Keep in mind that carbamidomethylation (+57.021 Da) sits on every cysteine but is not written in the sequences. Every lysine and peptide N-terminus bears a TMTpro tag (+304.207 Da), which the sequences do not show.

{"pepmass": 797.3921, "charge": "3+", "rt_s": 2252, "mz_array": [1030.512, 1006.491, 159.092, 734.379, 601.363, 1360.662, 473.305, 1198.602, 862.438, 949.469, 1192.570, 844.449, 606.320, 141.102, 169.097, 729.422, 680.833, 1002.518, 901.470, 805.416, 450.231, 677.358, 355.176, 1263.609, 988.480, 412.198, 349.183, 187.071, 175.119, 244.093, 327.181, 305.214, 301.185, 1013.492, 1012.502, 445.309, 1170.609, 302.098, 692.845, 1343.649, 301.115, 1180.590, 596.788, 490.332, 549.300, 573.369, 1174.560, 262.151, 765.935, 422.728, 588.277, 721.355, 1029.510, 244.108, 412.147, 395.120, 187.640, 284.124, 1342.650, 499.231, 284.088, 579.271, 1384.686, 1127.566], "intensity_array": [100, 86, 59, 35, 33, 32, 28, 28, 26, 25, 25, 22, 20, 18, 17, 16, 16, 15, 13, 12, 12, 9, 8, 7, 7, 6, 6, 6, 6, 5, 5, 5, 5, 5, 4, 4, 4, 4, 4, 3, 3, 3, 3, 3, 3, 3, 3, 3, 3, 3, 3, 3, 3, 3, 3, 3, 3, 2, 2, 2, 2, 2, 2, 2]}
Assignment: PAQQDGEPAWGSGAGAGVTSSR (0.99)
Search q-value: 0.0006
Protein: Reticulon-1 (Rtn1, Q8K0T0)
Protein positions: 40-61
Organism: Mus musculus
Precursor neutral mass: 2389.154 Da
Matched peaks: [(175.119, "y1"), (262.151, "y2"), (349.183, "y3"), (450.231, "y4"), (549.300, "y5"), (606.320, "y6"), (677.358, "y7"), (734.379, "y8"), (805.416, "y9"), (862.438, "y10"), (949.469, "y11"), (1006.491, "y12"), (1192.570, "y13"), (596.788, "y13++"), (1263.609, "y14"), (1360.662, "y15"), (680.833, "y15++"), (473.305, "b2"), (601.363, "b3"), (729.422, "b4"), (844.449, "b5"), (901.470, "b6"), (1030.512, "b7"), (1127.566, "b8"), (1198.602, "b9"), (1384.686, "b10"), (988.480, "y12-H2O"), (1174.560, "y13-H2O"), (588.277, "y13-NH3++"), (1342.650, "y15-H2O"), (1012.502, "b7-H2O"), (1013.492, "b7-NH3"), (1180.590, "b9-H2O"), (445.309, "a2"), (573.369, "a3"), (1002.518, "a7"), (1170.609, "a9"), (141.102, "int PA-CO"), (169.097, "int PA"), (187.071, "int GE"), (244.093, "int QD"), (244.108, "int WG"), (284.088, "int DGE-H2O"), (284.124, "int GEP"), (301.115, "int QDG"), (302.098, "int DGE"), (355.176, "int PAW"), (412.198, "int PAWG"), (499.231, "int PAWGS"), (159.092, "W immonium"), (305.214, "intact tag"), (1343.649, "y15-H2O iso1")]

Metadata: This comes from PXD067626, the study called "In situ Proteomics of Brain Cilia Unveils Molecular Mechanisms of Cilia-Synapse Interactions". Source organism: Mus musculus. Experimental condition: extract: streptavidin-enriched biotinylated proteins; fraction: fraction 4. Peptides were produced with trypsin as the protease. Peptides were fragmented with HCD.